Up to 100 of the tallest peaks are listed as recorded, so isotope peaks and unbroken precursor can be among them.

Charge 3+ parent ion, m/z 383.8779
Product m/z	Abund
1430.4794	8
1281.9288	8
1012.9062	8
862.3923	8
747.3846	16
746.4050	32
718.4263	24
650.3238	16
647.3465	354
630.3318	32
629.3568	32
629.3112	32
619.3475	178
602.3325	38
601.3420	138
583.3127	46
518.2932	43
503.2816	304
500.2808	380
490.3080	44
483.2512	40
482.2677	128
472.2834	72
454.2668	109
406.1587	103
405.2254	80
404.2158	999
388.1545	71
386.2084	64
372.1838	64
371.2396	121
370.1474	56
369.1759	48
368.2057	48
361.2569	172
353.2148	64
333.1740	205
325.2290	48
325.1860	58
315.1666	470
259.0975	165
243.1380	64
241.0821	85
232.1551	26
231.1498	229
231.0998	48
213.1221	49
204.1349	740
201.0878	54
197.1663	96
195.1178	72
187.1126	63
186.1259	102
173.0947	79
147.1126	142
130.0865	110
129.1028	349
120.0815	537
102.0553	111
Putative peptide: KIEEFVAEGK
Chance of being right: 0.99
Modifications: none; Chemical formula: C52H84N12O17; Calculated mass: 1148.6077 Da; Mass error: +3.6 ppm; Intensity explained: 70%; Cleavages seen: 6 of 9; Observed mass: 1148.612 Da; Order not shown by the fragments: K1-E4
Assignments:
ion	m/z
y1	147.1126
y2	204.1349
y3	333.1740
y4	404.2158
y5	503.2816
b4	500.2808
b5	647.3465
b6	746.4050
y1-H2O	129.1028
y1-NH3	130.0865
y2-H2O	186.1259
y3-H2O	315.1666
y4-H2O	386.2084
y5-H2O++	243.1380
b3-H2O	353.2148
b4-H2O	482.2677
b4-NH3	483.2512
a5	619.3475
internal AE	201.0878
internal EEF	406.1587
immonium E	102.0553
immonium F	120.0815

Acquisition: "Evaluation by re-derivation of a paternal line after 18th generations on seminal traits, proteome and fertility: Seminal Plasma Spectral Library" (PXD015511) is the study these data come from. The biological material was derived from Oryctolagus cuniculus. The study asks whether 18 generations of selection for daily weight gain in a paternal rabbit line changed semen traits, the seminal plasma and sperm proteome, and fertility, by comparing two groups re-derived from vitrified embryos. These runs form a spectral library: a pool of seminal plasma from both groups, split into gel slices and run in data-dependent mode to support later SWATH quantification. The sample: strain: paternal line R; material: seminal plasma; extract: 1D SDS-PAGE gel slices, in-gel trypsin digest. Digestion of the proteins employed trypsin. Measurements were performed with TripleTOF 5600 as the instrument.